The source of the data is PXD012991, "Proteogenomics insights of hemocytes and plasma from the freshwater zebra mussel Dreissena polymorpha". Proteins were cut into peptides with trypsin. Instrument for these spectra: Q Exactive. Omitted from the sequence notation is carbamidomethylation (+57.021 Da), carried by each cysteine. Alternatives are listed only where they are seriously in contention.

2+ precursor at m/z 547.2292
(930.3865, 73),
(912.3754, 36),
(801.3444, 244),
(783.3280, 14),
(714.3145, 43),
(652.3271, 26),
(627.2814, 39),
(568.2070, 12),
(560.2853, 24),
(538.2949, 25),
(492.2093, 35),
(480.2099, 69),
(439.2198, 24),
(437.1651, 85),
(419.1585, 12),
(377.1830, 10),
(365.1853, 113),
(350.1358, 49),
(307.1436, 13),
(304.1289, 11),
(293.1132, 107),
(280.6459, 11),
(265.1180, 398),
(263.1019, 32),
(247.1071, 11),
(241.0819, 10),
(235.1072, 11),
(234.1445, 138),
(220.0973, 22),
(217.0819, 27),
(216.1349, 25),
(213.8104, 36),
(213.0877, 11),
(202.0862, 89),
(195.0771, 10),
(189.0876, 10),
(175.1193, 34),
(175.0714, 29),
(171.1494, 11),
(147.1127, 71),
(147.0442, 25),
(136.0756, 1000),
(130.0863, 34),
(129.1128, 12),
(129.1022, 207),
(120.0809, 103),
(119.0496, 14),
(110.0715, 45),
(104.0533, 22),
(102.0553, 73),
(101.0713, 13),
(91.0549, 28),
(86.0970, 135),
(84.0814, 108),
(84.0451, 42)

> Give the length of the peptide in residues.
Residue count: 9.

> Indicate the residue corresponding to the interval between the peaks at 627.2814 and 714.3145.
The gap comes to 87.0331. The residue that fits is serine (S), residue mass 87.0320.

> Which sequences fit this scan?
YESSFDMSK
Chance of being right: 99%

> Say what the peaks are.
84.0451 immonium E-H2O
84.0814 immonium K-NH3
102.0553 immonium E
104.0533 immonium M
120.0809 immonium F
129.1022 y1-H2O
130.0863 y1-NH3
136.0756 immonium Y
147.1127 y1
175.0714 internal-SS
189.0876 internal-ES-CO
216.1349 y2-H2O
217.0819 internal-ES
234.1445 y2
235.1072 internal-SF
263.1019 internal-FD
265.1180 a2
293.1132 b2
350.1358 internal-SFD
365.1853 y3
437.1651 internal-SSFD
480.2099 y4
627.2814 y5
714.3145 y6
783.3280 y7-H2O
801.3444 y7
912.3754 y8-H2O
930.3865 y8